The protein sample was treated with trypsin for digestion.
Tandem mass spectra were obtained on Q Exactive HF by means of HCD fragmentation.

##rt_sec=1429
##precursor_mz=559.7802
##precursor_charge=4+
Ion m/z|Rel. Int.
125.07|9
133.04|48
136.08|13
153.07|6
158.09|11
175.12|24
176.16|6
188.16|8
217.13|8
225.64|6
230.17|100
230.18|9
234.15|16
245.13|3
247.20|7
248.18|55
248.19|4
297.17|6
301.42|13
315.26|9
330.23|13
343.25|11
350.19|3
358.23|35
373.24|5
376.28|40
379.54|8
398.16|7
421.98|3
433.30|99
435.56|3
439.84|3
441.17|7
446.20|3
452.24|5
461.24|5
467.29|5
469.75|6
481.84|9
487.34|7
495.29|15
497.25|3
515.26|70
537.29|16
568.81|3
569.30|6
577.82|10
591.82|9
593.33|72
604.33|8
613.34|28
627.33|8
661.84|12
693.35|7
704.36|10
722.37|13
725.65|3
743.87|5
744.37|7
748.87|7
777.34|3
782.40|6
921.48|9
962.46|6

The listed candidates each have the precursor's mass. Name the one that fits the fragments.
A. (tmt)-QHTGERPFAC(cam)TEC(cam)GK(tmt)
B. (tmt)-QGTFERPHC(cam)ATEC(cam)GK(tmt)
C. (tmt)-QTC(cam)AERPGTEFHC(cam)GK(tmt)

A; (tmt)-QHTGERPFAC(cam)TEC(cam)GK(tmt). b and y ion matches: 11 for A, 7 for B and 5 for C.

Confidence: near certain
Assigned peaks: 376.28 is y1, 433.30 is y2, 593.33 is y3, 297.17 is y3^2, 722.37 is y4, 358.23 is b1, 495.29 is b2, 782.40 is b5, 469.75 is b6^2, 591.82 is b8^2, 627.33 is b9^2, 704.36 is y4-18, 921.48 is b6-17, 461.24 is b6-17^2, 748.87 is b11-18^2, 330.23 is a1, 467.29 is a2, 133.04 is immonium C(cam), 230.17 is cleaved tag